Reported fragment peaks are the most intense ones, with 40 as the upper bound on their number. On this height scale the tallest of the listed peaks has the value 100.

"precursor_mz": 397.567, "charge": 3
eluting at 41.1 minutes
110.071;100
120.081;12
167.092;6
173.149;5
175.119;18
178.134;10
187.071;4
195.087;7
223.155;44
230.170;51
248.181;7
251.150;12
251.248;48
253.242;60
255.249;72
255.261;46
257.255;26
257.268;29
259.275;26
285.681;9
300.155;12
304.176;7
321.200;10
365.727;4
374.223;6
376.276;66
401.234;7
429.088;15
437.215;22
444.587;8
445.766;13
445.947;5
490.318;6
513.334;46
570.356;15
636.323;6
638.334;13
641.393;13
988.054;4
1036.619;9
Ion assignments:
y1+ +K(tmt)	376.276
y2+ +H	513.334
y3+ +G	570.356
y3++	285.681
y4+ +A	641.393
y4++	321.200
b2+ +HI	251.150
b4+ +AD	437.215
b3-H2O+	304.176
a2+	223.155
internal GH-CO	167.092
internal AD	187.071
internal GH	195.087
internal IAD	300.155
imm H	110.071
whole tag	230.170
Assignment: HIADLAGHK(tmt) [high, 99%]
Calculated mass: 1189.6770 Da; Intensity explained: 48%; Backbone bonds with an ion: 6 of 8; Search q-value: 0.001; Neutral mass: 1189.679 Da; Order not fixed by the main ion series: H1-I2, A3-D4

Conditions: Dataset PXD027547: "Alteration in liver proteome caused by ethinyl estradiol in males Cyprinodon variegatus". Sample origin: Cyprinodon variegatus. Sample details: run type: fraction series; material: liver; sex: male; TMT mix: 5 ethinyl estradiol 100 ng/L pools and 5 solvent control (DMSO) pools; time: 7 days exposure. The digest was prepared with trypsin. Source instrument: LTQ Orbitrap Elite.